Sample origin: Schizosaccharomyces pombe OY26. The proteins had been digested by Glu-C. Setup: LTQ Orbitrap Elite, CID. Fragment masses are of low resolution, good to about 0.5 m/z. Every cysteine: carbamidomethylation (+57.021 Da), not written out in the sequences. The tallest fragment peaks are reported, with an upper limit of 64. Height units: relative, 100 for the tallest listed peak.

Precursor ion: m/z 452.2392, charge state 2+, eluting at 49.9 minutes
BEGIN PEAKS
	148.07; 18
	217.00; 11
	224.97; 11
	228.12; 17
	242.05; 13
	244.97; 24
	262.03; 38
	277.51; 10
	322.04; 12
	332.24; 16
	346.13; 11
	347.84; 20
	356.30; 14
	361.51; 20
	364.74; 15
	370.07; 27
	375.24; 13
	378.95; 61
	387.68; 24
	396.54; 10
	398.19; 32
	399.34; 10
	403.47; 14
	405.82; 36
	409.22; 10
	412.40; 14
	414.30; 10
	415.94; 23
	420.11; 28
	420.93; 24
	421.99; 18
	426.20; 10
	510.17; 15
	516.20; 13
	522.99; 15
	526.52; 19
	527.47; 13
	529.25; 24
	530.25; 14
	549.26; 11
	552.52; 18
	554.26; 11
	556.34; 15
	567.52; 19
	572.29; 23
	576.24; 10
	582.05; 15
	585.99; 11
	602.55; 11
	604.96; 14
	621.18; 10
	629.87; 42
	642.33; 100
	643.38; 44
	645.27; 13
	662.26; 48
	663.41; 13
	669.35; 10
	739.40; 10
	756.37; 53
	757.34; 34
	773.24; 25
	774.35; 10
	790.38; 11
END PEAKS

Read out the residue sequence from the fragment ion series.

The precursor ion (m/z 452.2392, charge 2+) has a neutral mass of 902.464 Da.

y ions: C-terminus first, starting mass water plus a proton (19.018):
y1 148.07: +129.05 = E
y2 262.03: +113.96 = N
y3 375.24: +113.21 = L/I
y5 662.26: +287.02 = a gap that may be M + R, or T + W (this step gives no order)
y6 790.38: +128.12 = K/Q
The last y ion falls 113.09 short of MH+, which corresponds to L/I

Beginning at a proton (1.007), read the b ions from the N-terminus:
b2 242.05: +241.04 = a gap that may be K/Q + L/I (this step gives no order)
b3 398.19: +156.14 = R
b4 529.25: +131.06 = M
b5 642.33: +113.08 = L/I
b6 756.37: +114.04 = N
Gap between the last b ion and the whole peptide (MH+, less water): 129.09 = E

The matched peptide reads LQRMLNE and has a calculated mass of 902.464 Da. Telling L from I or K from Q takes more than these masses.

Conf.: high
Fragment annotation: {"642.33": "b5", "378.95": "b6(2+)", "756.37": "b6", "662.26": "y5", "643.38": "b5 iso1", "262.03": "y2", "757.34": "b6 iso1", "398.19": "b3", "529.25": "b4", "148.07": "y1", "375.24": "y3", "663.41": "y5 iso1", "645.27": "y5-NH3", "242.05": "b2", "790.38": "y6", "399.34": "b3 iso1"}